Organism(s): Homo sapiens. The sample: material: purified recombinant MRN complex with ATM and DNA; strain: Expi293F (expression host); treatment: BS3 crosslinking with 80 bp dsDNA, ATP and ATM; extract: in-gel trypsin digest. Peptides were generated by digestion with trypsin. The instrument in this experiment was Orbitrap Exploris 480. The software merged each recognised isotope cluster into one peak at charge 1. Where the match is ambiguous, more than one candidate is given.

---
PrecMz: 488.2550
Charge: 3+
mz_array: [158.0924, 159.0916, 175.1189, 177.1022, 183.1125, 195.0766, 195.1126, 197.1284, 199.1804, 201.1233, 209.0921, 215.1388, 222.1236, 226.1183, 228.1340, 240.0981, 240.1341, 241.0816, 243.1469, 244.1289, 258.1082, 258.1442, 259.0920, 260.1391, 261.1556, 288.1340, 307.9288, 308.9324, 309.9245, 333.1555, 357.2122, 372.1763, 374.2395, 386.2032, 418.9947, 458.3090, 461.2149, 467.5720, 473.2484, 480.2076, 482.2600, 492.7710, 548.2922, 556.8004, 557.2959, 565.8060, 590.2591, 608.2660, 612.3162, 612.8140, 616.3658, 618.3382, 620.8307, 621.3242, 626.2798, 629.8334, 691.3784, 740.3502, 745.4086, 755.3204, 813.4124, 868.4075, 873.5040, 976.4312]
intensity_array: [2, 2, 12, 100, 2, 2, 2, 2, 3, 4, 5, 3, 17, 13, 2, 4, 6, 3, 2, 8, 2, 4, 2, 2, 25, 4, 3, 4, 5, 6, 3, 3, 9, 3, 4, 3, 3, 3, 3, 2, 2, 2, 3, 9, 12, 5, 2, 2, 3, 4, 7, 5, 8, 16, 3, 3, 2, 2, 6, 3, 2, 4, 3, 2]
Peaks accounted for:
ion	m/z
y2	261.1556
y3	374.2395
y5	616.3658
y6	745.4086
y7	873.5040
y9^2	565.8060
y10^2	629.8334
b2	333.1555
b3	461.2149
b4	590.2591
b7	976.4312
y2-18	243.1469
y2-17	244.1289
y3-17	357.2122
y8-18^2	492.7710
y9-18^2	556.8004
y9-17^2	557.2959
y10-18^2	620.8307
y10-17^2	621.3242
b7-17^2	480.2076
a1	177.1022
IN internal	228.1340
QE-18 internal	240.0981
EK-18 internal	240.1341
EE-18 internal	241.0816
QE internal	258.1082
EK internal	258.1442
EE internal	259.0920
EEL internal	372.1763
QEK internal	386.2032
Sequence: [Carbamidomethyl]-FQQEKEELINK
Estimated confidence: 85%
Competing matches: none of these [15%]
Modifications: carbamidomethylation on the N-terminus; Molecular formula: C64H103N17O22; Precursor error: -2.2 ppm; Bonds covered: 9 of 10; Source protein: DNA repair protein RAD50 (RAD50, Q92878); Organism: Homo sapiens; Measured neutral mass: 1461.743 Da; Residues whose order the peaks leave open: N10-K11